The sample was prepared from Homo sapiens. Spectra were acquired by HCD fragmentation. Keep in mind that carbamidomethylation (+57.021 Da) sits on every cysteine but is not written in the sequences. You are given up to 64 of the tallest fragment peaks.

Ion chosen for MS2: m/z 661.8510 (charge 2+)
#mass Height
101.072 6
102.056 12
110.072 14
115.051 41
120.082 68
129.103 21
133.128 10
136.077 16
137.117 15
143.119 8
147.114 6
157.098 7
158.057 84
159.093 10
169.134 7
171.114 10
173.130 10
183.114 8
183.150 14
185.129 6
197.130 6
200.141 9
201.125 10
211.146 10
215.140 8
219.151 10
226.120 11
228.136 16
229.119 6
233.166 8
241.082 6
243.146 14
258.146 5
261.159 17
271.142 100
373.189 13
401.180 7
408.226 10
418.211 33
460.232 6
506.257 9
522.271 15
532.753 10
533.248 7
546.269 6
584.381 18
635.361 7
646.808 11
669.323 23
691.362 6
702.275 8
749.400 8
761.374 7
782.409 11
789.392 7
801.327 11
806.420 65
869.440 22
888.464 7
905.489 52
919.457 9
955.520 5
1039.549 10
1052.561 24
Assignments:
- 120.082: immonium F
- 129.103: y(1)-H2O+
- 147.114: y(1)+
- 157.098: int. VG
- 158.057: b(1)+
- 200.141: int. NL-CO
- 228.136: int. NL
- 243.146: a(2)+
- 261.159: y(2)+
- 271.142: b(2)+
- 401.180: b(3)-NH3+
- 408.226: y(3)+
- 418.211: b(3)+
- 522.271: y(4)+
- 635.361: y(5)+
- 749.400: y(6)+
- 789.392: y(7)-NH3+
- 806.420: y(7)+
- 888.464: y(8)-NH3+
- 905.489: y(8)+
- 1052.561: y(9)+
Proposed peptides:
- (+43.01)-NLFVGNLNFNK, probability 99%
Elemental formula: C60H91N17O17; Mass error: +7.2 ppm; Matched intensity: 56%; Bonds covered: 10 of 10; From protein: Nucleolin (NCL, P19338); Residues: 308-318